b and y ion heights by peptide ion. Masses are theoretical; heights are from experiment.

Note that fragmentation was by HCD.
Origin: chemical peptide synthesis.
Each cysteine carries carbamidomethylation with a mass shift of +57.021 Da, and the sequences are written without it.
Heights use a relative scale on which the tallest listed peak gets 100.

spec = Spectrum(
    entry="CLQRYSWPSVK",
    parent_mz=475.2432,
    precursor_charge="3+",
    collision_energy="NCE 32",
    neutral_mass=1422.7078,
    peak_list={147.113: (57, "y1+"), 215.637: (20, "y4++"), 246.181: (27, "y2+"), 274.122: (17, "b2+"), 279.644: (13, "b4++"), 333.213: (23, "y3+"), 361.176: (5, "b5++"), 402.181: (3, "b3+"), 404.692: (5, "b6++"), 430.266: (100, "y4+"), 497.732: (2, "b7++"), 511.775: (14, "y8++"), 546.258: (1, "b8++"), 558.282: (14, "b4+"), 575.804: (83, "y9++"), 616.345: (14, "y5+"), 632.346: (40, "y10++"), 639.308: (2, "b10++"), 703.377: (9, "y6+"), 721.345: (28, "b5+"), 808.377: (32, "b6+"), 866.441: (3, "y7+"), 994.456: (15, "b7+"), 1178.541: (1, "b9+")}
)

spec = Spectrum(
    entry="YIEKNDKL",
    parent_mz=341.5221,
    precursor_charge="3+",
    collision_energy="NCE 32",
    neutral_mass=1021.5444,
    peak_list={132.102: (100, "y1+"), 260.197: (74, "y2+"), 277.155: (8, "b2+"), 309.184: (7, "y5++"), 373.706: (14, "y6++"), 375.224: (45, "y3+"), 430.248: (9, "y7++"), 489.267: (77, "y4+"), 617.362: (80, "y5+"), 746.404: (90, "y6+")}
)

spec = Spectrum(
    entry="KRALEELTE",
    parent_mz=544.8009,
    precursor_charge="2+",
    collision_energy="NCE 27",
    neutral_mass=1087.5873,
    peak_list={148.060: (41, "y1+"), 249.108: (100, "y2+"), 285.203: (2, "b2+"), 299.687: (1, "b5++"), 356.240: (2, "b3+"), 362.192: (6, "y3+"), 364.208: (11, "b6++"), 420.751: (50, "b7++"), 469.325: (6, "b4+"), 471.274: (85, "b8++"), 491.235: (2, "y4+"), 598.367: (13, "b5+"), 727.410: (37, "b6+"), 840.494: (83, "b7+"), 941.541: (19, "b8+"), 960.500: (2, "y8+")}
)

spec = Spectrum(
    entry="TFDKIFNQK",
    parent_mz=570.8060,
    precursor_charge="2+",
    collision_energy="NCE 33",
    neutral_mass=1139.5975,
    peak_list={147.113: (31, "y1+"), 249.123: (41, "b2+"), 275.171: (13, "y2+"), 364.150: (26, "b3+"), 389.214: (38, "y3+"), 433.724: (2, "b7++"), 446.748: (24, "y7++"), 492.245: (14, "b4+"), 520.282: (37, "y8++"), 536.283: (83, "y4+"), 605.329: (29, "b5+"), 649.367: (69, "y5+"), 752.398: (13, "b6+"), 777.462: (41, "y6+"), 866.441: (8, "b7+"), 892.489: (100, "y7+"), 994.499: (3, "b8+"), 1039.557: (8, "y8+")}
)

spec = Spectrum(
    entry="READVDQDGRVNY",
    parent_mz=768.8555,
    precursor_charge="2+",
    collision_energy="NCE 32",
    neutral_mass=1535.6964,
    peak_list={296.124: (6, "y2+"), 472.215: (82, "b4+"), 571.283: (12, "b5+"), 571.763: (24, "b10++"), 608.315: (100, "y5+"), 678.319: (18, "b12++"), 686.310: (82, "b6+"), 851.401: (47, "y7+"), 929.396: (65, "b8+"), 1065.496: (29, "y9+")}
)

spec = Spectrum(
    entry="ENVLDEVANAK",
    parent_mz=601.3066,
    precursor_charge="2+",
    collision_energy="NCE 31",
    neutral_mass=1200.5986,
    peak_list={147.113: (5, "y1+"), 218.150: (9, "y2+"), 244.093: (74, "b2+"), 332.193: (21, "y3+"), 343.161: (28, "b3+"), 403.230: (33, "y4+"), 430.230: (1, "y8++"), 456.245: (1, "b4+"), 502.298: (22, "y5+"), 571.272: (1, "b5+"), 631.341: (31, "y6+"), 746.368: (100, "y7+"), 859.452: (78, "y8+"), 958.520: (19, "y9+")}
)

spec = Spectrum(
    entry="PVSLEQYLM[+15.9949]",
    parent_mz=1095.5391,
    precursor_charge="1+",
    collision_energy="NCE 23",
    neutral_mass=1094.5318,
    peak_list={279.137: (3, "y2+"), 397.245: (4, "b4+"), 442.201: (4, "y3+"), 526.287: (13, "b5+"), 570.259: (16, "y4+"), 654.346: (40, "b6+"), 699.302: (8, "y5+"), 812.386: (5, "y6+"), 817.409: (78, "b7+"), 899.418: (13, "y7+"), 930.493: (100, "b8+")}
)

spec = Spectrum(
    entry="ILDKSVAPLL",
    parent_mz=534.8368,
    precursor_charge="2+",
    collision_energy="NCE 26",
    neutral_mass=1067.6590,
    peak_list={132.102: (29, "y1+"), 227.175: (20, "b2+"), 245.186: (7, "y2+"), 342.239: (59, "y3+"), 364.221: (6, "b7++"), 412.747: (89, "b8++"), 469.289: (9, "b9++"), 470.297: (2, "b4+"), 557.329: (2, "b5+"), 656.398: (8, "b6+"), 727.435: (100, "b7+"), 824.488: (10, "b8+"), 842.498: (41, "y8+"), 937.572: (36, "b9+"), 955.582: (13, "y9+")}
)

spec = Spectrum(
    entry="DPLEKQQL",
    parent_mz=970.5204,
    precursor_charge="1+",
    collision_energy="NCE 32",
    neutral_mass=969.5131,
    peak_list={132.102: (2, "y1+"), 213.087: (26, "b2+"), 260.160: (4, "y2+"), 326.171: (63, "b3+"), 388.219: (9, "y3+"), 455.214: (100, "b4+"), 516.314: (64, "y4+"), 583.309: (26, "b5+"), 645.357: (27, "y5+"), 711.367: (79, "b6+"), 758.441: (8, "y6+"), 839.426: (29, "b7+"), 855.493: (66, "y7+")}
)

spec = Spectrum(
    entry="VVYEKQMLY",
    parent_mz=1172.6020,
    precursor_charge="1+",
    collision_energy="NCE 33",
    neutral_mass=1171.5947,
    peak_list={199.144: (41, "b2+"), 295.165: (2, "y2+"), 362.207: (40, "b3+"), 491.250: (34, "b4+"), 619.345: (19, "b5+"), 682.359: (24, "y5+"), 747.404: (100, "b6+"), 811.402: (7, "y6+"), 878.444: (46, "b7+"), 974.465: (9, "y7+"), 991.528: (21, "b8+")}
)